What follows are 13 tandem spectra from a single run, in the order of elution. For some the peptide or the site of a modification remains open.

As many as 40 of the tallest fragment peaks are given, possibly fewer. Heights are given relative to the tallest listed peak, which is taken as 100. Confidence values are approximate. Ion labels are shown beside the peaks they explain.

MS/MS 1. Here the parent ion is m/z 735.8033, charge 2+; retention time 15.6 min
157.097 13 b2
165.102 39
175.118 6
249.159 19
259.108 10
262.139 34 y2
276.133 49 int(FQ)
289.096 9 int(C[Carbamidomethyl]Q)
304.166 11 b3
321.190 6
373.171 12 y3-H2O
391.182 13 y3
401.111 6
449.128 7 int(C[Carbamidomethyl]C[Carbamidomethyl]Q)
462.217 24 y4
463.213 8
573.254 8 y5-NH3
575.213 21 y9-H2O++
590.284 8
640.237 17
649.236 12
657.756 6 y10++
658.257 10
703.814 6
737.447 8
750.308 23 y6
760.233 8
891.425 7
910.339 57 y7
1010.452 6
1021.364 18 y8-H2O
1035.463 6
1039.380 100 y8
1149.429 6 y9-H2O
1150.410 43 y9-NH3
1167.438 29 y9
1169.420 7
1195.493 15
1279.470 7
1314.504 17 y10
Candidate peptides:
  GVFQEC[Carbamidomethyl]C[Carbamidomethyl]QAEDK, confident, 99%
Source protein: Albumin (ALB, P02769) | Position in protein: 186-197 | Measured neutral mass: 1469.592 Da

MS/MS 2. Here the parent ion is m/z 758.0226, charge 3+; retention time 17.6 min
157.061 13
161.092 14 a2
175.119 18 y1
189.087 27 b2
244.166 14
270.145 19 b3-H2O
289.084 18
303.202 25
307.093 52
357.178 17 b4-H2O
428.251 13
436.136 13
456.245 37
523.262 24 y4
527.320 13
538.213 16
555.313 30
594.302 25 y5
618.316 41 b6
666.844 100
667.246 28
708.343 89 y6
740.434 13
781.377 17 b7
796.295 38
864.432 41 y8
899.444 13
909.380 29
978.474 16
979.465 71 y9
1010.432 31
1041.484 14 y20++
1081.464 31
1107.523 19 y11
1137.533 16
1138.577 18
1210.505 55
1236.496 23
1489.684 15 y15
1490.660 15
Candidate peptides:
  TSVSDKYPNGNGAN[Deamidated]GVNAYANR picked at isotope +2, leaning, 80%
  TSVSDKYPNGN[Deamidated]GANGVNAYANR picked at isotope +2, doubtful, 5%
  anything else, doubtful, 15%
Measured neutral mass: 2271.046 Da (M+2 peak)

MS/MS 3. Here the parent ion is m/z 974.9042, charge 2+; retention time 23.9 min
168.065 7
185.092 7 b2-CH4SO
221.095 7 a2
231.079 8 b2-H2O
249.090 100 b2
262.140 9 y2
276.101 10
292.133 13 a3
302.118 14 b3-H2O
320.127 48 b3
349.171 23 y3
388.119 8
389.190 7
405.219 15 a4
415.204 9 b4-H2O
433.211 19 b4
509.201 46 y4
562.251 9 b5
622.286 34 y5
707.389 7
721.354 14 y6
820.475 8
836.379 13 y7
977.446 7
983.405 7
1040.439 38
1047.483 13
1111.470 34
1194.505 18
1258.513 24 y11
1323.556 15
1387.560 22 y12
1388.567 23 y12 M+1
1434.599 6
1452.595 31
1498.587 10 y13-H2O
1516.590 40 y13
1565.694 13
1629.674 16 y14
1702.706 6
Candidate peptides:
  M[Oxidation]TAIEEM[Dioxidation]AGMDVLC[Carbamidomethyl]SDK, leaning, 70%
  M[Oxidation]TAIEEMAGM[Dioxidation]DVLC[Carbamidomethyl]SDK, doubtful, 20%
Same sequence; the site is what is uncertain.
Measured neutral mass: 1947.794 Da

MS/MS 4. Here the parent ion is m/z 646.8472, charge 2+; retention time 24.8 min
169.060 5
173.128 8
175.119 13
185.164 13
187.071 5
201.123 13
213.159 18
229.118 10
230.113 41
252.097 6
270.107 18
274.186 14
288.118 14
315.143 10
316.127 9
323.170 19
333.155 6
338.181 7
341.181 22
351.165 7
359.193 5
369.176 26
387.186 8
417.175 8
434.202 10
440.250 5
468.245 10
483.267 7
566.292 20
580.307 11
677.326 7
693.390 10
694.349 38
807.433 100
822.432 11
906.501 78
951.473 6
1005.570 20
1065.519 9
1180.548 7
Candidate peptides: unidentified
Measured neutral mass: 1291.680 Da

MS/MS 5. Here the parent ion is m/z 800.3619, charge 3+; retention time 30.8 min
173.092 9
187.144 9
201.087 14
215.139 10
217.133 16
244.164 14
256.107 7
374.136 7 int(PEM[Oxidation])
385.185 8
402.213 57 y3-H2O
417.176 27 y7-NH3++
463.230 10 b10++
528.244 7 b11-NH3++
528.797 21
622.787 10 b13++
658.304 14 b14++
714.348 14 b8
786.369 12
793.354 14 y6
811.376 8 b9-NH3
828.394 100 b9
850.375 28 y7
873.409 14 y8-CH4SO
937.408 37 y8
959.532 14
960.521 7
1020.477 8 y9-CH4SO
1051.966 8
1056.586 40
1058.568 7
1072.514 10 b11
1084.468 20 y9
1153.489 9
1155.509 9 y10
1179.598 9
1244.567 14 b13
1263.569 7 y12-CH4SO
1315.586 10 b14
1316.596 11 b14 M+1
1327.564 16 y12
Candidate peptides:
  SRGPASSANPFGDAFSGPEM[Oxidation]W[Oxidation]AK, doubtful, 35%
  anything else, leaning, 65%
Measured neutral mass: 2398.064 Da

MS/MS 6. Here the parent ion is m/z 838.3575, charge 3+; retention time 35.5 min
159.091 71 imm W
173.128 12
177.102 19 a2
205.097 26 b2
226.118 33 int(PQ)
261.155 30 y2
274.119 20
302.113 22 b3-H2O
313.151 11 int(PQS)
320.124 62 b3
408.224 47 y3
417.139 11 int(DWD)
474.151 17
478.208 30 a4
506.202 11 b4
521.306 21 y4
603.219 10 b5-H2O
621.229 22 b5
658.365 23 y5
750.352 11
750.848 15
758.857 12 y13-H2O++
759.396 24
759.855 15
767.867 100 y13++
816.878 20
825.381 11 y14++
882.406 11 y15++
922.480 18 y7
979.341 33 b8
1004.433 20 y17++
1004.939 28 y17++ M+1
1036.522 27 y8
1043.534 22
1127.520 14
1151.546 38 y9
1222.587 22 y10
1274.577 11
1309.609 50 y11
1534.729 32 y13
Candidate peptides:
  FGDWDENDPQSADNYTHIFNK, leaning, 75%
  anything else, doubtful, 25%
Measured neutral mass: 2512.051 Da

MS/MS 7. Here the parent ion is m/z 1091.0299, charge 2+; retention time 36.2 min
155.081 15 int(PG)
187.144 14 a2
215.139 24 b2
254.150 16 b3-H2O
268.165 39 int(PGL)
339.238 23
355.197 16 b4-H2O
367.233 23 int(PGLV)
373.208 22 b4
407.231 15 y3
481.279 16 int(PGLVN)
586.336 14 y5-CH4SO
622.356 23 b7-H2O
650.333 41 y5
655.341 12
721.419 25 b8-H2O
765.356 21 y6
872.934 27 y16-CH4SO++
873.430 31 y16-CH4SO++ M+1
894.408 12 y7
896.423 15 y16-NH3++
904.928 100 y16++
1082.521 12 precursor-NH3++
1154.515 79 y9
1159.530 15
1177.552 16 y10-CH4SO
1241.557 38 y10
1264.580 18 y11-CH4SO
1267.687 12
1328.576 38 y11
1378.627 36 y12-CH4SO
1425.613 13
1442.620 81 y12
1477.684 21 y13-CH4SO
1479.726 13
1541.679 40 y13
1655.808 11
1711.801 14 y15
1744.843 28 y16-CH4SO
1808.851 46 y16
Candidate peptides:
  LTGTPGLVNSSPYEDGWM[Oxidation]IK, leaning, 75%
  anything else, doubtful, 25%
Measured neutral mass: 2180.045 Da

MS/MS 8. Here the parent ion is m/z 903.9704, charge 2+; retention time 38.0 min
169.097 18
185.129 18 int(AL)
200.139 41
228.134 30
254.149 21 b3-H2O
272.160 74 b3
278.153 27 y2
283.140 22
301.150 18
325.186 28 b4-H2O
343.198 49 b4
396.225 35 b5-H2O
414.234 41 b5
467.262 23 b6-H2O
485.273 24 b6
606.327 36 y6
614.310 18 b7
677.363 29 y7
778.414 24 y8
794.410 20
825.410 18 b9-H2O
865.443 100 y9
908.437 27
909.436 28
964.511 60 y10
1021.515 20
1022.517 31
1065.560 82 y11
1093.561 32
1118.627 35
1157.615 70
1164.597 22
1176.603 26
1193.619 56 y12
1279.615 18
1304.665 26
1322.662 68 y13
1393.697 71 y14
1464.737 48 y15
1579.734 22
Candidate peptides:
  SALAAAEQTVSTAGSAIMK, leaning, 75%
  anything else, doubtful, 25%
Measured neutral mass: 1805.926 Da

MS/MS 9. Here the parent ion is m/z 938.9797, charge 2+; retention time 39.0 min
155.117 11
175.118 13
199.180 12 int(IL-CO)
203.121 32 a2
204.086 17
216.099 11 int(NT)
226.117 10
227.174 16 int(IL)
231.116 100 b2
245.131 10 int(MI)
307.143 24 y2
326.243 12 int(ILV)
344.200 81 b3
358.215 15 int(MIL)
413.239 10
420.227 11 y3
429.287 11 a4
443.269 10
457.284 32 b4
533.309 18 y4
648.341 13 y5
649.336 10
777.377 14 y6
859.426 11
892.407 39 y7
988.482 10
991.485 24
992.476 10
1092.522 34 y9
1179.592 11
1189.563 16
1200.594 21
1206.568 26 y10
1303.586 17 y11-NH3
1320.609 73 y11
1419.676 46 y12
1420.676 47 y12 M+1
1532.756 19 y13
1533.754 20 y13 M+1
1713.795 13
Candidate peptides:
  VMILVNNTVDEDLLC[Carbamidomethyl]K picked at isotope +1, confident, 99%
Measured neutral mass: 1875.945 Da (M+1 peak)

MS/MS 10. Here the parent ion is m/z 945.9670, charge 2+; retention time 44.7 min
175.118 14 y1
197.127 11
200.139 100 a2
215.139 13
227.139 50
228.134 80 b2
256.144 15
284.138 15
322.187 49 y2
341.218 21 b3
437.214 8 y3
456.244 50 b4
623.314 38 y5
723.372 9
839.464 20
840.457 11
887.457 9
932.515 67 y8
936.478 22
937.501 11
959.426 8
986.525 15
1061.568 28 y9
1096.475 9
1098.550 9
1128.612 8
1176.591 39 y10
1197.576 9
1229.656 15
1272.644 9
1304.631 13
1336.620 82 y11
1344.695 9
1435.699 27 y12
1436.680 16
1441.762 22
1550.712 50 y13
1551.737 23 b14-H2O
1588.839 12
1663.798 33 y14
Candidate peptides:
  [Carbamidomethyl]-GILDVC[Carbamidomethyl]DEPLVSVDFR, leaning, 70%
  anything else, doubtful, 30%
Measured neutral mass: 1889.919 Da

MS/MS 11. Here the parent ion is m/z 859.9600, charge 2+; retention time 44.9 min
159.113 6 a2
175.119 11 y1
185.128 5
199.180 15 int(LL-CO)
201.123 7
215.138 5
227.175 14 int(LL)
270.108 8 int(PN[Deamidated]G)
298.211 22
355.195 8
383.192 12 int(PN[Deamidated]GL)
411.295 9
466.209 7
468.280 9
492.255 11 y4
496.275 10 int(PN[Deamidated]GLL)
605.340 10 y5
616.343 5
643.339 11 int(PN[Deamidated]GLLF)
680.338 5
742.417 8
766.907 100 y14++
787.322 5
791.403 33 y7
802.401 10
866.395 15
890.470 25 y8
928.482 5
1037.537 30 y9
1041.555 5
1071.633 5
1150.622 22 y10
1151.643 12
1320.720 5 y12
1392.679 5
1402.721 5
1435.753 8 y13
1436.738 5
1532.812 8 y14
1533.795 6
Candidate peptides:
  SVPN[Deamidated]GLLFVGELPYGR, fairly confident, 90%
Measured neutral mass: 1717.905 Da

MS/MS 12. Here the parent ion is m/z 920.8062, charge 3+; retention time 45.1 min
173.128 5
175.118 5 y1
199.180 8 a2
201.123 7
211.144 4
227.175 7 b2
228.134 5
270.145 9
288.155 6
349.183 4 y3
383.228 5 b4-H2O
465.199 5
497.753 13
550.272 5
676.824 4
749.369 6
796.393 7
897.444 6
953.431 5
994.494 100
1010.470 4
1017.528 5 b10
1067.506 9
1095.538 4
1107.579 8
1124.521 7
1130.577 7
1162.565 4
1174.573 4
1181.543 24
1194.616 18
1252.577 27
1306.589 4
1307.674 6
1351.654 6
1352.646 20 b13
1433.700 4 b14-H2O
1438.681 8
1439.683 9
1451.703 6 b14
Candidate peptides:
  LISSPLTM[Oxidation]ASYGDVLSLPTYDAVSSR picked at isotope +1, tentative, 55%
  anything else, tentative, 45%
Measured neutral mass: 2759.397 Da (M+1 peak)

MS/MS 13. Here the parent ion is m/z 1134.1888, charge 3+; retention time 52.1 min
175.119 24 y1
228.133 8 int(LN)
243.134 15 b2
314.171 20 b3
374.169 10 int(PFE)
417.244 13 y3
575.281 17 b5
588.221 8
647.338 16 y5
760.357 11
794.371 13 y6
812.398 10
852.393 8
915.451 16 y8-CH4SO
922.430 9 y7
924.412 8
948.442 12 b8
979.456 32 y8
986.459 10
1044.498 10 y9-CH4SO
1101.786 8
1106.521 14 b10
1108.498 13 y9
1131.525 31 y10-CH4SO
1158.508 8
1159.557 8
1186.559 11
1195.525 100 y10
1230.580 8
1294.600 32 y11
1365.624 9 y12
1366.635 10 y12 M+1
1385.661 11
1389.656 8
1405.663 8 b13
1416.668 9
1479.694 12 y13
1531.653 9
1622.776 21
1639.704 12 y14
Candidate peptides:
  IEAFNPFESALDALNQC[Carbamidomethyl]NAVSEGQM[Oxidation]TEELR picked at isotope +1, fairly confident, 95%
Measured neutral mass: 3399.545 Da (M+1 peak)

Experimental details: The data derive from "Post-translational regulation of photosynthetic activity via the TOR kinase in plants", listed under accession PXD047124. The sample was taken from Nicotiana benthamiana. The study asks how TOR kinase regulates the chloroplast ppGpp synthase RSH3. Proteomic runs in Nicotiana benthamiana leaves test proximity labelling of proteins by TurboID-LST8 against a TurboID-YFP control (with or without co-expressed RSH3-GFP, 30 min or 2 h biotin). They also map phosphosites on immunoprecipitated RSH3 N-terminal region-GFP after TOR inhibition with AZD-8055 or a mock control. Conditions of this sample: material: leaf; treatment: biotin labelling; extract: streptavidin enrichment of biotinylated proteins. Protease: trypsin. Instrument: Q Exactive, HCD.